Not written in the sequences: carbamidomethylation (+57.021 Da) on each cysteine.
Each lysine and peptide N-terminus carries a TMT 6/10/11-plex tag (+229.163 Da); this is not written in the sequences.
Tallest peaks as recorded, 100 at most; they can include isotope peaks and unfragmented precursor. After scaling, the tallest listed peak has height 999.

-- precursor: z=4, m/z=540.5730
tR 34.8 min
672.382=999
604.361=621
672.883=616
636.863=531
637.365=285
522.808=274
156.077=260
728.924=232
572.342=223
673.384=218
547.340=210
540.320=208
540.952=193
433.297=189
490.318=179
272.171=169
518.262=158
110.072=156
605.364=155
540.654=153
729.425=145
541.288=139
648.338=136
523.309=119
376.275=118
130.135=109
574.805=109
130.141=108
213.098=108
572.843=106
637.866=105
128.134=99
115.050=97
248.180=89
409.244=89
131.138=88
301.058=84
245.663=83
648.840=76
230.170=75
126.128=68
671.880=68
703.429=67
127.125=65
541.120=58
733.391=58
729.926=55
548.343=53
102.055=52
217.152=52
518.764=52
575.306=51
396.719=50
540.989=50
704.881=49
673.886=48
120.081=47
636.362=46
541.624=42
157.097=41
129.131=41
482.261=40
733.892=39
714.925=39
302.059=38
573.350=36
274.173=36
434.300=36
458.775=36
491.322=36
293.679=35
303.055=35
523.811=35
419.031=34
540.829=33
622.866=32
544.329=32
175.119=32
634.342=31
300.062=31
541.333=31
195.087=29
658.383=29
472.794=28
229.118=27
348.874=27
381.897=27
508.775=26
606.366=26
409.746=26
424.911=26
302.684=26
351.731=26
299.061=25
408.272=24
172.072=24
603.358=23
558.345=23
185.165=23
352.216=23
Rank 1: KDDVQVEALVGGGGK (confident, 99%)
Theoretical neutral mass: 2158.2566 Da | Precursor error: +2.9 ppm | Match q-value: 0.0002 | Protein match: Formate dehydrogenase accessory protein FdhE (fdhE, A0A6P1ZDB5) | Residues: 195-209 | Measured neutral mass: 2158.263 Da
Peaks accounted for: immonium E 102.055, GG internal 115.050, reporter ion 126.128, reporter ion 127.125, reporter ion 128.134, reporter ion 129.131, reporter ion 130.135, reporter ion 130.141, reporter ion 131.138, VG internal 157.097, GGG internal 172.072, y2++ 217.152, VE internal 229.118, tag ion 230.170, y3++ 245.663, y4++ 274.173, y5++ 302.684, b2++ 351.731, y6++ 352.216, y1+ 376.275, b3++ 409.244, b3++ iso1 409.746, y2+ 433.297, y2+ iso1 434.300, b4++ 458.775, y3+ 490.318, y3+ iso1 491.322, b5++ 522.808, b5++ iso1 523.309, b5++ iso2 523.811, y4+ 547.340, y4+ iso1 548.343, b6++ 572.342, b6++ iso1 572.843, b6++ iso2 573.350, y5+ 604.361, y5+ iso1 605.364, y5+ iso2 606.366, b7++ 636.863, b7++ iso1 637.365, b7++ iso2 637.866, b8++ 672.382, b8++ iso1 672.883, b8++ iso2 673.384, b8++ iso3 673.886, y6+ 703.429, b9++ 728.924, b9++ iso1 729.425, b9++ iso2 729.926

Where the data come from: The sample was sourced from Oceanidesulfovibrio marinus. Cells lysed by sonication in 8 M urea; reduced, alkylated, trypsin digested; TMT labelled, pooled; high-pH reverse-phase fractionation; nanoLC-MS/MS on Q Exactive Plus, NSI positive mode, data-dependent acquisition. The sample: run type: fraction series; strain: CS1; material: cells. The digestion used trypsin. Acquired on Q Exactive Plus with HCD.